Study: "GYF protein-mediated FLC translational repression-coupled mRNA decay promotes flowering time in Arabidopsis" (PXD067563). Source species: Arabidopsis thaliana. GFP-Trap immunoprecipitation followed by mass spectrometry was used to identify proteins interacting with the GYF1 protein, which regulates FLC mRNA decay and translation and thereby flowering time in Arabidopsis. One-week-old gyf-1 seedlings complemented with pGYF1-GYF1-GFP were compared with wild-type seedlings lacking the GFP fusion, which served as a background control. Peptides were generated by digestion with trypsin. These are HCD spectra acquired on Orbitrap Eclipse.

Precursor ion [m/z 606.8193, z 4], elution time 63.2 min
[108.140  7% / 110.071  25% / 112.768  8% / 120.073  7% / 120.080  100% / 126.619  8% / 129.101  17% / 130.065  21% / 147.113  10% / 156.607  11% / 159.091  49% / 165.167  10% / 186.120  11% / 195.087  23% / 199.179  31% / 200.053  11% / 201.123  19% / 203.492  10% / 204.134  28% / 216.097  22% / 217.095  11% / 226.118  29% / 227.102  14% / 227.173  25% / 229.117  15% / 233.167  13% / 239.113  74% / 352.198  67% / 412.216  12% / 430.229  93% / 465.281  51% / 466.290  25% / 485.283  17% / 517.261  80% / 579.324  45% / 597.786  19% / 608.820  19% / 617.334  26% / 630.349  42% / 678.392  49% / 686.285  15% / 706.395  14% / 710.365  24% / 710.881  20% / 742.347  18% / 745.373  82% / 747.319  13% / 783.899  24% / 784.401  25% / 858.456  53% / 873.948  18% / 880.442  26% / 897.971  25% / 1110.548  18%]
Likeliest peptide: THLINVSDKPQWFLDISPEGK
Assignment confidence: 0.99
Alternative assignments: -
Mods: none; Formula: C111H170N28O33; Calculated monoisotopic mass: 2423.2485 Da; Matched intensity: 75%; Precursor neutral mass: 2423.248 Da
Assignments: 147.113 [y1], 204.134 [y2], 430.229 [y4], 517.261 [y5], 630.349 [y6], 745.373 [y7], 858.456 [y8], 239.113 [b2], 352.198 [b3], 465.281 [b4], 579.324 [b5], 678.392 [b6], 617.334 [b11²⁺], 710.365 [b12²⁺], 783.899 [b13²⁺], 897.971 [b15²⁺], 129.101 [y1-H2O], 412.216 [y4-H2O], 608.820 [b11-NH3²⁺], 199.179 [int LI-CO], 201.123 [int IS], 226.118 [int PQ], 227.102 [int PE], 227.173 [int LI], 229.117 [int LD], 110.071 [imm. H], 120.080 [imm. F], 159.091 [imm. W], 784.401 [b13²⁺ isotope]